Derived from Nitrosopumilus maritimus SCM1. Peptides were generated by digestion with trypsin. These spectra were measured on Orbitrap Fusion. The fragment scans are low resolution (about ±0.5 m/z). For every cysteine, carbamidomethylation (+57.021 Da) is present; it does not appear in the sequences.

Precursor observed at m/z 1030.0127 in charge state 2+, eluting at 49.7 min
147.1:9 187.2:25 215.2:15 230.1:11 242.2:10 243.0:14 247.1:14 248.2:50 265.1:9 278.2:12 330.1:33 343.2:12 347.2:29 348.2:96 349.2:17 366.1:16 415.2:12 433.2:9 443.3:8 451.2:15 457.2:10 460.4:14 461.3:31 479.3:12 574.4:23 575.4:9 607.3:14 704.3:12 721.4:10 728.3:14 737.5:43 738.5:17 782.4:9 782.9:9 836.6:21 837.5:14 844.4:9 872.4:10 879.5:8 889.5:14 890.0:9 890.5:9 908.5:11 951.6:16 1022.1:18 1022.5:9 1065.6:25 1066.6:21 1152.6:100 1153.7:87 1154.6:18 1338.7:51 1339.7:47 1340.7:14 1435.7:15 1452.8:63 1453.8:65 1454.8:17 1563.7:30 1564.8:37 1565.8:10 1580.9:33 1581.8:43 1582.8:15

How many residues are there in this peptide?
It has 17 residues.

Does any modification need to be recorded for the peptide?
No, none.

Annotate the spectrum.
  147.1 y1
  230.1 y2-H2O
  247.1 b2-H2O
  248.2 y2
  265.1 b2
  347.2 y3
  348.2 b3-H2O
  366.1 b3
  443.3 y4-NH3
  451.2 a4
  460.4 y4
  461.3 b4-H2O
  479.3 b4
  574.4 y5
  575.4 y5 isotope
  607.3 b5
  704.3 b6-NH3
  721.4 b6
  737.5 y6
  738.5 y6 isotope
  836.6 y7
  837.5 y7 isotope
  879.5 a7
  889.5 b7-H2O
  951.6 y8
  1065.6 y9
  1152.6 y10
  1153.7 y10 isotope
  1338.7 y11
  1339.7 y11 isotope
  1435.7 y12-NH3
  1452.8 y12
  1453.8 y12 isotope
  1580.9 y13
  1581.8 b13-H2O
  1582.8 b13-H2O isotope

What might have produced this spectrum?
{"YTTIQNWSNDVYNLVTK": "99%"}

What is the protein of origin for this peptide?
FeS assembly protein SufB (Nmar_0495, A9A1A5), residues 259 to 275.

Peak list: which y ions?
y1, y2, y3, y4, y5, y6, y7, y8, y9, y10, y11, y12 and y13.

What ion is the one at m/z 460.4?
Assignment for m/z 460.4: y4, i.e. the last 4 residues (LVTK), charge 1+.